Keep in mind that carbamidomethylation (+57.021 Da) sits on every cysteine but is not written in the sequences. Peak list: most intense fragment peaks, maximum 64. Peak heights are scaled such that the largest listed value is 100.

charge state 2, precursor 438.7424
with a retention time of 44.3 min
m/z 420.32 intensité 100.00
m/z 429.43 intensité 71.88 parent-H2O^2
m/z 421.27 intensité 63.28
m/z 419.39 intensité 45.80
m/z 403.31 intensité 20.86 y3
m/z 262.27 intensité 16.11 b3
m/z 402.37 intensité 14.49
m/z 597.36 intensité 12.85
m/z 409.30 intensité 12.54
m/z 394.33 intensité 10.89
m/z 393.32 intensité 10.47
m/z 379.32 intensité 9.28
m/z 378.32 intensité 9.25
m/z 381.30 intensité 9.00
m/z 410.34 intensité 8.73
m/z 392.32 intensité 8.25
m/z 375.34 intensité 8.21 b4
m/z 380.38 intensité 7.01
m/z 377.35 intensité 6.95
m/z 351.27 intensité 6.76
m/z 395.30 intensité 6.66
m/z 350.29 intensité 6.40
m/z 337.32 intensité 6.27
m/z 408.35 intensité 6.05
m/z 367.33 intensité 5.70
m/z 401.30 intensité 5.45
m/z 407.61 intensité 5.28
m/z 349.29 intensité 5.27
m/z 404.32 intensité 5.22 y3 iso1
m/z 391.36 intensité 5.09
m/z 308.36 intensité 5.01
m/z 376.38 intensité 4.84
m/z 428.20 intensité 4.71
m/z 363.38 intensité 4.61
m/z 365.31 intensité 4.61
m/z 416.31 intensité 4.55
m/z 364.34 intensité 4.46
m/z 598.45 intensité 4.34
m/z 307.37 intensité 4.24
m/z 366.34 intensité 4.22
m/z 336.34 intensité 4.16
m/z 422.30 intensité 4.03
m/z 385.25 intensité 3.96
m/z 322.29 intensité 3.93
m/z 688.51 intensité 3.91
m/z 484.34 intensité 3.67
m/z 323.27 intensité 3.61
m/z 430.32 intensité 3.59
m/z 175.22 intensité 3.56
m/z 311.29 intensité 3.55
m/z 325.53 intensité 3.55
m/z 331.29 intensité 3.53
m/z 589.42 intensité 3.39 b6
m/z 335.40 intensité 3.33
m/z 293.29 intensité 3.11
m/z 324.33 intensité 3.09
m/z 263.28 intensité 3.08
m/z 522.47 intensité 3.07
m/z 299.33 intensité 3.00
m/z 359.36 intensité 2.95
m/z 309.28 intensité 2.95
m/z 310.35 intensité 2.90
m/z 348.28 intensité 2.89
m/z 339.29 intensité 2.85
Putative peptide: SSSLVDIR, 75% / QPQFISR picked at isotope +1, 15%
Measured neutral mass: 875.470 Da

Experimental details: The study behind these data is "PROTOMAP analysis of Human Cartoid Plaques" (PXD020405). This one is from Homo sapiens. Protein cleavage by trypsin. Fragmentation was carried out by CID. The fragment scans are low resolution (about ±0.5 m/z).